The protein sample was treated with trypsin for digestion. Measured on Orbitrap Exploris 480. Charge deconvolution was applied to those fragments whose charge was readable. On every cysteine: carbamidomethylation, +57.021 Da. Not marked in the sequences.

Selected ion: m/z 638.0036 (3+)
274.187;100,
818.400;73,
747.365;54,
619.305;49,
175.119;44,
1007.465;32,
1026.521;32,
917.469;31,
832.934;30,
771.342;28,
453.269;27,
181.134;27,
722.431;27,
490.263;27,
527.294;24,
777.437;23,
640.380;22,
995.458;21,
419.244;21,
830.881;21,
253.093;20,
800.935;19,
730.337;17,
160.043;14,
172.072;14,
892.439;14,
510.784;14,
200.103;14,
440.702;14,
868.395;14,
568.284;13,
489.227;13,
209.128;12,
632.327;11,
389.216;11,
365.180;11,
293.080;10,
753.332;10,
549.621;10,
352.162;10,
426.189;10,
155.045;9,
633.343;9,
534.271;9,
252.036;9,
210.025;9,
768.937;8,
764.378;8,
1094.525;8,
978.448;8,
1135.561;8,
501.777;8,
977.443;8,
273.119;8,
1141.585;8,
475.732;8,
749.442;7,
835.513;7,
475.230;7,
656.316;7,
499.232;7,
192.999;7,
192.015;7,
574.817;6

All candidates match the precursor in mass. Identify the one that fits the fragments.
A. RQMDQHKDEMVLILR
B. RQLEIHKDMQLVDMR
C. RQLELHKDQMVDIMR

C; RQLELHKDQMVDIMR. Matched b and y fragment ions: 1 for A, 12 for B and 15 for C.

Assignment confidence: confident
Fragment matches: {"y1": 175.119, "y3": 419.244, "b7(2+)": 453.269, "b8-H2O(2+)": 501.777, "b8(2+)": 510.784, "b4": 527.294, "y4": 534.271, "y9(2+)": 568.284, "b9(2+)": 574.817, "p-NH3(3+)": 632.327, "y5": 633.343, "b5": 640.380, "a6": 749.442, "y6": 764.378, "b6": 777.437, "y7": 892.439, "y8": 1007.465, "y9": 1135.561}